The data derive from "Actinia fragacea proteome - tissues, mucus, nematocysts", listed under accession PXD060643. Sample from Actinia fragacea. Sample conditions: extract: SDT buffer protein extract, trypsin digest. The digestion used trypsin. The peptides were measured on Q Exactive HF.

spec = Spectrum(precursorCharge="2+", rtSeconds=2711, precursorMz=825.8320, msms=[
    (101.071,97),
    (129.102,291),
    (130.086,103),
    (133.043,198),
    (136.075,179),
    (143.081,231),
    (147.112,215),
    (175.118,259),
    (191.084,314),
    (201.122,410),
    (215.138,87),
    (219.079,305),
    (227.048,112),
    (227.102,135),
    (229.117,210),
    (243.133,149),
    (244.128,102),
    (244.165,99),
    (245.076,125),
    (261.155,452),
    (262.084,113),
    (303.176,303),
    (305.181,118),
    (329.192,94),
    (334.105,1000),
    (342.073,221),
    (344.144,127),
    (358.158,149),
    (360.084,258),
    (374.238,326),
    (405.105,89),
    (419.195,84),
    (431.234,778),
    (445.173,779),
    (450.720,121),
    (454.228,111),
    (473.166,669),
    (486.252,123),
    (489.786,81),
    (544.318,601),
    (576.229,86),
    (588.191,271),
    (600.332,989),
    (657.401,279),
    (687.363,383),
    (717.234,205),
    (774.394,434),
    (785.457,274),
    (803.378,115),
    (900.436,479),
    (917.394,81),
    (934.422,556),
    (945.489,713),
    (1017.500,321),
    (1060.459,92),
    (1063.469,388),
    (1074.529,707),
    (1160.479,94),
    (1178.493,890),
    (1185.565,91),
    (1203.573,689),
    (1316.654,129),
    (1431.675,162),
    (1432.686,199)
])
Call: C(+39.99)TDIDEC(+57.02)SSPELNK, probability 75% / anything else, probability 25%
Peak annotations: y1-H2O 129.10, y1-NH3 130.09, imm(C(cam)) 133.04, y1 147.11, b2-H2O 227.05, y2-NH3 244.13, y2 261.16, b3-H2O 342.07, internal DID 344.14, internal IDE 358.16, b3 360.08, y3 374.24, internal DEC(+57.02) 405.11, a4 445.17, internal PELN 454.23, b4 473.17, y4-NH3 486.25, b5 588.19, y5 600.33, y6 687.36, b6 717.23, y7 774.39, y8-NH3 917.39, y8 934.42, y9 1063.47, y10-H2O 1160.48, y10 1178.49